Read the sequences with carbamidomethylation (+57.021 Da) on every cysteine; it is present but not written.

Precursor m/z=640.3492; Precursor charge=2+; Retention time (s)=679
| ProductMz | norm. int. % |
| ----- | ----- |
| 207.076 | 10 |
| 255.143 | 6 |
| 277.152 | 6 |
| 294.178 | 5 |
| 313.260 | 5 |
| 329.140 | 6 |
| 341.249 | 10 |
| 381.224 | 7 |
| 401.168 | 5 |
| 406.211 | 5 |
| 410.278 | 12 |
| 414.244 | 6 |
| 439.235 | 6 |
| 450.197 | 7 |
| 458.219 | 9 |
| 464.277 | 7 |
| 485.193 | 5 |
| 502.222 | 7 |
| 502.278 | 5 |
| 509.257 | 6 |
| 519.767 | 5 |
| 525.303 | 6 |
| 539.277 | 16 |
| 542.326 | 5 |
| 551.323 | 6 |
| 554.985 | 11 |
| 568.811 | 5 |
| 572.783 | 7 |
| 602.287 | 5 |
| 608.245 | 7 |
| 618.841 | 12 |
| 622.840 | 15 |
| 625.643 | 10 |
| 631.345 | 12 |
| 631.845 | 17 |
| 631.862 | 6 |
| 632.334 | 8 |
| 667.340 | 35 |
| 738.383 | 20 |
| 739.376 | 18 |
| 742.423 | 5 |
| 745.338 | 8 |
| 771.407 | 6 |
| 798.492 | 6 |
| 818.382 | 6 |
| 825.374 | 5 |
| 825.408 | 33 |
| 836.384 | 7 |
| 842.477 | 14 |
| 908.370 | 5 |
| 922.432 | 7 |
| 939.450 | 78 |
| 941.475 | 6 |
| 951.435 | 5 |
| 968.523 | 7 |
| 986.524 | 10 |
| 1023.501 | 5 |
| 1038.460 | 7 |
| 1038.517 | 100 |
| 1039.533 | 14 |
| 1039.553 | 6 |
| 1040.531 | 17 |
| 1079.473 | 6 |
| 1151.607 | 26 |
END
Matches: {"KIVNSAQTGSFK": "99%"}
Mods: none | Calculated mass: 1278.6932 Da | Mass error: -7.3 ppm | Share of listed intensity explained: 56% | Cleavages seen: 9 of 11 | Protein: ATP synthase F(0) complex subunit g, mitochondrial (ATP5MG, O75964) | Residues: 55-66 | Measured neutral mass: 1278.684 Da
Annotation: 294.178 is y2 +FK, 539.277 is y5 +TGS, 667.340 is y6 +Q, 738.383 is y7 +A, 825.408 is y8 +S, 939.450 is y9 +N, 1038.517 is y10 +V, 519.767 is y10^2, 1151.607 is y11 +I, 341.249 is b3 +KIV, 542.326 is b5 +NS, 842.477 is b8 +AQT, 986.524 is b10 +GS, 277.152 is y2-NH3, 922.432 is y9-NH3, 525.303 is b5-NH3, 968.523 is b10-H2O, 313.260 is a3, 631.345 is parent-H2O^2, 631.845 is parent-NH3^2

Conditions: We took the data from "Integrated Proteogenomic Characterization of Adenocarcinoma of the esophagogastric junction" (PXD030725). The sample was obtained from Homo sapiens. Conditions of this sample: material: esophagogastric junction tissue. Proteins were proteolysed with trypsin. The peptides were measured on autoflex.